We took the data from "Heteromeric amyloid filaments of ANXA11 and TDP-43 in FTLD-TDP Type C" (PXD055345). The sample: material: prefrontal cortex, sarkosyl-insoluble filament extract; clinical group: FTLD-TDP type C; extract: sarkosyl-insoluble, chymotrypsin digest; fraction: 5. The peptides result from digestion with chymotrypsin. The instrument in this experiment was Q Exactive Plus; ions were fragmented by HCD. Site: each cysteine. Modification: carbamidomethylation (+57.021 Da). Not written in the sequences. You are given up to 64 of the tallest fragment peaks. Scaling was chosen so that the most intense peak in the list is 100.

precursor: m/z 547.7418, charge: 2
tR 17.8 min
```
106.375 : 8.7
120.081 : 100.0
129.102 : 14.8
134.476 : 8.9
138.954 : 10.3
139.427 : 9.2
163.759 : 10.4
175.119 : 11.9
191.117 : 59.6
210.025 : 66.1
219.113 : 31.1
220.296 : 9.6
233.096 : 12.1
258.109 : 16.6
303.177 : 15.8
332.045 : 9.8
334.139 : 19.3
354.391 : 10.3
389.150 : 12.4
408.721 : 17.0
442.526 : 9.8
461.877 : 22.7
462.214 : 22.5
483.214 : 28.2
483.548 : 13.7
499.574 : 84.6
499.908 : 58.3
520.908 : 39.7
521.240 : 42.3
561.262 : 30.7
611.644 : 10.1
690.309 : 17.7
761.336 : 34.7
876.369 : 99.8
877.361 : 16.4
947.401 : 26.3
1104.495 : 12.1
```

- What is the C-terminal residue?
  R, that is, arginine.

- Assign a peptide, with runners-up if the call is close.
    FADAEEEQR (confident)

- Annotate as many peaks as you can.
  [(175.119, "y1"), (303.177, "y2"), (561.262, "y4"), (690.309, "y5"), (761.336, "y6"), (876.369, "y7"), (947.401, "y8"), (219.113, "b2"), (334.139, "b3"), (191.117, "a2"), (258.109, "internal EQ"), (120.081, "F immonium")]